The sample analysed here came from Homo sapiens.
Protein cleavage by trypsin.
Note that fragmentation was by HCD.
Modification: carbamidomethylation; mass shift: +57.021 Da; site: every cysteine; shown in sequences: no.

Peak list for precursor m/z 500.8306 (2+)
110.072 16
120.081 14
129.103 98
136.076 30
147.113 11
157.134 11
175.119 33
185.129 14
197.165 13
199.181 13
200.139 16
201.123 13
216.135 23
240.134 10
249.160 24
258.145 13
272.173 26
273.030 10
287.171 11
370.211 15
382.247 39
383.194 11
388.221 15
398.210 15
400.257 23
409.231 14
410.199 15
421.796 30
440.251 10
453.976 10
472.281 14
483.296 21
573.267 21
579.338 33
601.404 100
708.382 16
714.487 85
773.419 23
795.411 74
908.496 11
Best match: ASKLTLVLR - 98%
Mods: none | Bond coverage: 4 of 8 | From protein: Kinesin-like protein KIF2B (KIF2B, Q8N4N8) | Protein's organism: Homo sapiens | Observed mass: 999.647 Da | Stretches of unproven order: A1-S2, T5-L8
Peaks accounted for:
110.072 16 none
120.081 14 none
129.103 98 none
136.076 30 none
147.113 11 none
157.134 11 none
175.119 33 y1
185.129 14 none
197.165 13 none
199.181 13 none
200.139 16 none
201.123 13 none
216.135 23 none
240.134 10 none
249.160 24 none
258.145 13 none
272.173 26 none
273.030 10 none
287.171 11 b3
370.211 15 none
382.247 39 b4-H2O
383.194 11 none
388.221 15 none
398.210 15 none
400.257 23 b4
409.231 14 none
410.199 15 none
421.796 30 y7++
440.251 10 none
453.976 10 none
472.281 14 none
483.296 21 b5-H2O
573.267 21 none
579.338 33 none
601.404 100 y5
708.382 16 none
714.487 85 y6
773.419 23 none
795.411 74 none
908.496 11 none